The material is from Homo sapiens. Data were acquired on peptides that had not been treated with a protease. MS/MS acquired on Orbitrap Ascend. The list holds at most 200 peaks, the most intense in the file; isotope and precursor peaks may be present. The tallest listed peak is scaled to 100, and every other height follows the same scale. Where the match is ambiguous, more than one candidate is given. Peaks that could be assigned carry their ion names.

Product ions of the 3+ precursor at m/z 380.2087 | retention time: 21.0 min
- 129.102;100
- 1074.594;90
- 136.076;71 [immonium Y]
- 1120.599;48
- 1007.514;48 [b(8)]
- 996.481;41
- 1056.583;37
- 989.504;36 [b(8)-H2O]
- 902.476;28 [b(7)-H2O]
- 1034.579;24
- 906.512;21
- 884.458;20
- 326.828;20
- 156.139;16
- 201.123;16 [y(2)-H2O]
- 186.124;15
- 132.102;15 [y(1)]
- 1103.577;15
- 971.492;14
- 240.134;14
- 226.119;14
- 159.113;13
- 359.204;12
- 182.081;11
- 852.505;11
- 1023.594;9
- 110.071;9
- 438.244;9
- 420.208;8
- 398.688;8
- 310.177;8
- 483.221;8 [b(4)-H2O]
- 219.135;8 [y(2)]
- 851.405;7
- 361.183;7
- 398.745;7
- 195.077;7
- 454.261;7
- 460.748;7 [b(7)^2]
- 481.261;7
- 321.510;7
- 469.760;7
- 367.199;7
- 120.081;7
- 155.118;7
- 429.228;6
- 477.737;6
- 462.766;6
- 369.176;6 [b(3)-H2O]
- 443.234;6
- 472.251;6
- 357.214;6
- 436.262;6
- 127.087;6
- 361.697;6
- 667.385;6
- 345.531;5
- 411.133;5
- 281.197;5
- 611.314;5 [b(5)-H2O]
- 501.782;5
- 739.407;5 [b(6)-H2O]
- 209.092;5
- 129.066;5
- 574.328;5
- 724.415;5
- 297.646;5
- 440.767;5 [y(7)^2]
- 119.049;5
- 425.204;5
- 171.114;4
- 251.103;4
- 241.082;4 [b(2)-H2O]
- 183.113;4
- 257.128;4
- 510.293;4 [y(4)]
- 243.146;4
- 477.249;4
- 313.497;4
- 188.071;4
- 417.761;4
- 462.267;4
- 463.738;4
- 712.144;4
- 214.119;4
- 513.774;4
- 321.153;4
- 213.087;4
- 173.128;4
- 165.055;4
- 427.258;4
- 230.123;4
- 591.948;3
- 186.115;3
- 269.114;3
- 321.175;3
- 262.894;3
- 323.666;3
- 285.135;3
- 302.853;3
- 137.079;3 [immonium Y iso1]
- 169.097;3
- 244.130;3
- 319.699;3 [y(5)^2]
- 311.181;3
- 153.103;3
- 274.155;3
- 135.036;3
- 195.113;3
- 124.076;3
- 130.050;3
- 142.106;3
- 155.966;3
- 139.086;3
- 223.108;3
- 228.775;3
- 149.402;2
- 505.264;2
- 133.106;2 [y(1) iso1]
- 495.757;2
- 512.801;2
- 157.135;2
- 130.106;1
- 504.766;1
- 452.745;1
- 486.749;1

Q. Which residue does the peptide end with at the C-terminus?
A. Leucine or isoleucine, symbol L/I.

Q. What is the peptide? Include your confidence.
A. EEKNKKYSL
Chance of being right: 99%

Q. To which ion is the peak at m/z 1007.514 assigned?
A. That's b(8) at m/z 1007.514, in other words the first 8 residues (EEKNKKYS), charge 1+.

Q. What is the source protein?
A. Golgin subfamily A member 4 (GOLGA4, Q13439), residues 1802 to 1810.

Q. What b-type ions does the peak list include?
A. b7 and b8.